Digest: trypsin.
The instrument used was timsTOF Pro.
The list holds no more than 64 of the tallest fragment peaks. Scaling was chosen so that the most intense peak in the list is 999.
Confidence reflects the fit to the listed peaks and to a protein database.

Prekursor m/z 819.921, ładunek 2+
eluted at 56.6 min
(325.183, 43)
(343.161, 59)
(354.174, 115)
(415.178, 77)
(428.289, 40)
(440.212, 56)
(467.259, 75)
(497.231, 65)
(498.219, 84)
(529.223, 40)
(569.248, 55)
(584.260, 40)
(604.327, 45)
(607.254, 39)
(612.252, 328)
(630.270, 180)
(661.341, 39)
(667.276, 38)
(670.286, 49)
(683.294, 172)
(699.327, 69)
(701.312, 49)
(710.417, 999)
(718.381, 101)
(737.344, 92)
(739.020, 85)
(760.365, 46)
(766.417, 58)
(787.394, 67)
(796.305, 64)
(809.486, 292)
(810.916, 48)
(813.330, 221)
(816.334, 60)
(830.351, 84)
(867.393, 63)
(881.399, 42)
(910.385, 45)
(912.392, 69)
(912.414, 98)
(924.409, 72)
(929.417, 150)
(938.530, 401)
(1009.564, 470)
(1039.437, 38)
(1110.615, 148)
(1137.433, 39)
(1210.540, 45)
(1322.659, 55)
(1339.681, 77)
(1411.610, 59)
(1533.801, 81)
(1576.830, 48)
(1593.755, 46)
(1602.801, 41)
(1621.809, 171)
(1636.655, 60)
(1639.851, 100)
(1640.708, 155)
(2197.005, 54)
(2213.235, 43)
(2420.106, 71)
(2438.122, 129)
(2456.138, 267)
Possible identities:
1. DALDNTAEVPNAALPK (0.99)
Modified residues: none | Explained intensity: 55% | Source protein: Sulfhydryl oxidase (QSOX1, A0A674EG51) | Neutral mass: 1637.827 Da | Residues the ladder does not order: D1-L3, P10-A12, A13-K16
Peak labels: 428.289 [y4]; 710.417 [y7]; 809.486 [y8]; 938.530 [y9]; 1009.564 [y10]; 1110.615 [y11]; 1339.681 [y13]; 415.178 [b4]; 529.223 [b5]; 630.270 [b6]; 701.312 [b7]; 830.351 [b8]; 929.417 [b9]; 1322.659 [y13-NH3]; 661.341 [y13-H2O²⁺]; 683.294 [b7-H2O]; 813.330 [b8-NH3]; 912.392 [b9-NH3]; 810.916 [p-H2O²⁺]; 343.161 [internal-LDN]; 354.174 [internal-PNAA]; 440.212 [internal-EVPN]; 467.259 [internal-PNAAL]